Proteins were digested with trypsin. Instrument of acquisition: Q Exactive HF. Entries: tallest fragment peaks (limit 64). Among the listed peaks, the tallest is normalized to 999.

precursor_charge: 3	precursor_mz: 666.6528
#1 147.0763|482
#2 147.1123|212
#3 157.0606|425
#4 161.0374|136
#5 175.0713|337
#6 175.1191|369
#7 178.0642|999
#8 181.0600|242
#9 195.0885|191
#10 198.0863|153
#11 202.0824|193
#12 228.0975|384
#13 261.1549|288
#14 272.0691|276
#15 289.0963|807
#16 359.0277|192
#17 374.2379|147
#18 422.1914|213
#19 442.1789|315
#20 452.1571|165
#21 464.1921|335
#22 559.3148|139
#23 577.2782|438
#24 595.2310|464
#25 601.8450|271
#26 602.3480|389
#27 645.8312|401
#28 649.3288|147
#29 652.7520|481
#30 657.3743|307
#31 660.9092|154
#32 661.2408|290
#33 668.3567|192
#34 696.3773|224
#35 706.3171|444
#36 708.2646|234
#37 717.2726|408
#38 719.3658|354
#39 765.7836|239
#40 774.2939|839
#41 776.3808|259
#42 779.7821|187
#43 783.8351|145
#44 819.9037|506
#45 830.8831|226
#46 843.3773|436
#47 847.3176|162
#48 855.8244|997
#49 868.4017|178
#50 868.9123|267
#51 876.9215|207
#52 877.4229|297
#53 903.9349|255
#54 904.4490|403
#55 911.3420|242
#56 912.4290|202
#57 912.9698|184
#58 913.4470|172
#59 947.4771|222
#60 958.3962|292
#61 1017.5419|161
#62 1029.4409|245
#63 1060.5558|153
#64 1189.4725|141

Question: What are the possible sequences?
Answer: SSANSNFTELNHHNALNK [99%]

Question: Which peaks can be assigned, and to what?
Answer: 147.0763 = a2; 147.1123 = y1; 157.0606 = b2-H2O; 175.0713 = b2; 228.0975 = b3-H2O; 261.1549 = y2; 374.2379 = y3; 559.3148 = y5; 645.8312 = y11²⁺; 696.3773 = y6; 719.3658 = y12²⁺; 776.3808 = y13²⁺; 819.9037 = y14²⁺; 868.4017 = y15-NH3²⁺; 876.9215 = y15²⁺; 877.4229 = y15²⁺ M+1; 903.9349 = y16-NH3²⁺; 912.4290 = y16²⁺; 947.4771 = y8; 1060.5558 = y9

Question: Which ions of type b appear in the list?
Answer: b2.